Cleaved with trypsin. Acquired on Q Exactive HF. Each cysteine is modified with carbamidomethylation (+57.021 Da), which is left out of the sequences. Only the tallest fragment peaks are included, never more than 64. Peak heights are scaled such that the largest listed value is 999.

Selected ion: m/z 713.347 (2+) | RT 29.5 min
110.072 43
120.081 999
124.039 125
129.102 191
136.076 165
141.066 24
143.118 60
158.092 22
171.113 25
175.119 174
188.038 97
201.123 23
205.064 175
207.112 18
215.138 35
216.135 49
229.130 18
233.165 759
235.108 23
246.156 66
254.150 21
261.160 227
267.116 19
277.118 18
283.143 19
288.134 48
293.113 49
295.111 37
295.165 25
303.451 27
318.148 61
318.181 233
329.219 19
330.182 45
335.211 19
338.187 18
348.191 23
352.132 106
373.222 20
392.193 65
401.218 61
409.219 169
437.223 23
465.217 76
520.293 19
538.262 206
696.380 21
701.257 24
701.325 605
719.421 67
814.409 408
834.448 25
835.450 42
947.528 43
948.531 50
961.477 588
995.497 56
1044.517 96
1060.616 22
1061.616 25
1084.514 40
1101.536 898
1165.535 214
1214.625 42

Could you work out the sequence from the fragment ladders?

Converting the precursor at m/z 713.347 (2+) to neutral mass gives 1424.679 Da.

y series, read from the C-terminus, starting from water plus a proton (19.018):
y1 175.119: +156.101 = R
y2 246.156: +71.037 = A
y3 409.219: +163.063 = Y
y4 538.262: +129.043 = E
y5 701.325: +163.063 = Y
y6 814.409: +113.084 = L/I
y7 961.477: +147.068 = F
y9 1165.535: +204.058 = possibly G + M(+15.99)
End of the y ladder to MH+: 260.15 = possibly F + L/I

Reading from the N-terminal end, the b series starts at a proton (1.007):
b2 261.160: +260.153 = possibly F + L/I
b3 318.181: +57.021 = G
b4 465.217: +147.036 = M(+15.99)

What the steps support is [260.153 Da]GM(ox)FLYEYAR; they leave the rest open. Each L may be isoleucine.

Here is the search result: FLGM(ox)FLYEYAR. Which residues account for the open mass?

FL accounts for the 260.153 gap (calc. 260.152).
Calculated mass 1424.680 Da; observed 1424.679 Da.

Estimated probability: 99%
Ion assignments:
120.081: imm F
136.076: imm Y
143.118: internal-LG-CO
158.092: y1-NH3
171.113: internal-LG
175.119: y1
205.064: internal-GM(ox)
207.112: internal-YA-CO
229.130: y2-NH3
233.165: a2
235.108: internal-YA
246.156: y2
261.160: b2
267.116: internal-M(ox)F-CO
293.113: internal-YE
295.111: internal-M(ox)F
318.148: internal-LGM(ox)
318.181: b3
352.132: internal-GM(ox)F
392.193: y3-NH3
401.218: b4-CH4SO
409.219: y3
437.223: a4
465.217: b4
538.262: y4
701.325: y5
814.409: y6
961.477: y7
1044.517: y8-CH4SO
1101.536: y9-CH4SO
1165.535: y9
1214.625: y10-CH4SO